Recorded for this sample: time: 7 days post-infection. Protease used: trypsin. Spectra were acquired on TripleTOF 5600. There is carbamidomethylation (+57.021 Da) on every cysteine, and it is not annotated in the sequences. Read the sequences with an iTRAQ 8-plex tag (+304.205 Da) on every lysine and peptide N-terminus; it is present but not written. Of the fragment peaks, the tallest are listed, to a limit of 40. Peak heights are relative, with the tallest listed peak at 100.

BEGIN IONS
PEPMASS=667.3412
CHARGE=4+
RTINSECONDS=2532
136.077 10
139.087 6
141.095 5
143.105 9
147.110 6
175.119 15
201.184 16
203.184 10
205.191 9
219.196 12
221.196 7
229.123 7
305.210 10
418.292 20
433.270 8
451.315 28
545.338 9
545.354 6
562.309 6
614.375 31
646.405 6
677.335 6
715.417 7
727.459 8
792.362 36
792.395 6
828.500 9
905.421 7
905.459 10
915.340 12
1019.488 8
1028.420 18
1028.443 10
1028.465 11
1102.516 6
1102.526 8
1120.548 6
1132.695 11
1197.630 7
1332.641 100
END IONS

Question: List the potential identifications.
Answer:
* GAEDDLNTVAAGTMTGMLYK, 99%

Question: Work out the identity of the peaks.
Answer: {"451.315": "y1+", "614.375": "y2+", "727.459": "y3+", "433.270": "b2+", "562.309": "b3+", "677.335": "b4+", "792.362": "b5+", "1019.488": "b7+", "1102.526": "b8-H2O+", "136.077": "imm Y", "305.210": "cleaved tag"}